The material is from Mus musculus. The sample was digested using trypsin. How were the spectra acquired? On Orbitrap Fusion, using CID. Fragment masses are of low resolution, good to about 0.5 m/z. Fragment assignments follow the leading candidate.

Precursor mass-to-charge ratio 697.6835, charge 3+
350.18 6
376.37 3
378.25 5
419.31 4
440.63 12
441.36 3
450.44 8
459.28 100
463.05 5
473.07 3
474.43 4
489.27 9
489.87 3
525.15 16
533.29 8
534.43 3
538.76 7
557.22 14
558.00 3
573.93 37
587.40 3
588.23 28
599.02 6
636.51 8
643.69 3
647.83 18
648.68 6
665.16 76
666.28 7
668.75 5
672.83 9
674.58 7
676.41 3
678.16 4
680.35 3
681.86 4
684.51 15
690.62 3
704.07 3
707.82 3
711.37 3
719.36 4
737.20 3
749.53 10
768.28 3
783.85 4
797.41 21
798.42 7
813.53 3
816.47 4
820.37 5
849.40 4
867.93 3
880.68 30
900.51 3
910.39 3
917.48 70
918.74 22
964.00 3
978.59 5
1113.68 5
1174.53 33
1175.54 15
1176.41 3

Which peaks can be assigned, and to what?
419.31 y(3), 459.28 y(8)^2+, 474.43 b(2), 489.27 b(7)-H3PO4^2+, 533.29 y(4), 534.43 y(4) isotope, 557.22 y(10)^2+, 587.40 b(9)-H3PO4^2+, 588.23 b(8)^2+, 599.02 y(11)-H3PO4^2+, 636.51 b(9)^2+, 647.83 y(11)^2+, 665.16 parent-H3PO4^3+, 684.51 b(4), 749.53 y(6), 797.41 b(5), 798.42 b(5) isotope, 820.37 y(7), 880.68 b(6)-H3PO4, 917.48 y(8), 978.59 b(6), 1113.68 y(10), 1174.53 b(8), 1175.54 b(8) isotope

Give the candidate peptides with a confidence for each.
[TMT6plex]-EDPLLT[Phospho]PVPASENPFR
Assignment confidence: high, 99%